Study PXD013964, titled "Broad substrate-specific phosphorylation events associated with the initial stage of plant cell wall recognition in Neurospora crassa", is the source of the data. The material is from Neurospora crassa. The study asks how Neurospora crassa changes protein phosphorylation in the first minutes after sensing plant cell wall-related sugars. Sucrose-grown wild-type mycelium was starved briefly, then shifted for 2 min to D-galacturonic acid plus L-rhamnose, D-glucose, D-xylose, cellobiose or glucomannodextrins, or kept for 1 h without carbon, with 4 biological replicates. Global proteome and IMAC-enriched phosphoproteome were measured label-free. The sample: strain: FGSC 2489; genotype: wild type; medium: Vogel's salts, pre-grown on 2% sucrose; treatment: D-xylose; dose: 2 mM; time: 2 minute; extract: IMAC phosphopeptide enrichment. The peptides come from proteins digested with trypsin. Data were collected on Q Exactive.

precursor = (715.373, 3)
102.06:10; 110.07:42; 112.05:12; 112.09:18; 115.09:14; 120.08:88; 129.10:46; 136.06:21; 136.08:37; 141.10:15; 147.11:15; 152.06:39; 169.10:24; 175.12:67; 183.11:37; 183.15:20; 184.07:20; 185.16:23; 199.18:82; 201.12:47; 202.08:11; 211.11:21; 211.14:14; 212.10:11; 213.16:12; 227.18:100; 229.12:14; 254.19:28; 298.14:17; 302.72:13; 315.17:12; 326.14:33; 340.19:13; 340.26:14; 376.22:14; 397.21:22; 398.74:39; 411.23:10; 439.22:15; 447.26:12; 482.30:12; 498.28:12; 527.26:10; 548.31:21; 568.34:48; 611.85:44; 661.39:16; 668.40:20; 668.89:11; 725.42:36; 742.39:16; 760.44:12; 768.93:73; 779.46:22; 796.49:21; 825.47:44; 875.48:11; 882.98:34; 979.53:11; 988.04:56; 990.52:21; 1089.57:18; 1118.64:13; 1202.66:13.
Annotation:
y1	175.12
y7	796.49
y7++	398.74
y10++	568.34
y11++	611.85
y12++	668.40
y13++	725.42
y14++	768.93
y15++	825.47
y16++	882.98
y4-NH3	498.28
y7-NH3	779.46
y10-NH3	1118.64
b2-H3PO4	169.10
b4-H3PO4	397.21
int LSN	315.17
int PIE	340.19
imm(E)	102.06
imm(R-NH3)	112.09
Interpretation: VS(ph)IDLSNLSPIEPLAPSRR
Match confidence: 0.99
Modified residues: phosphorylation on S2; Chemical formula: C90H155N26O32P; Backbone bonds with an ion: 9 of 18; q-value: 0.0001; Source protein: Isochorismatase family protein (NCU05807, Q7S5N6); Residues: 306-324; Neutral mass: 2143.097 Da; Residues whose order the peaks leave open: V1-I3, P10-E12, P13-R18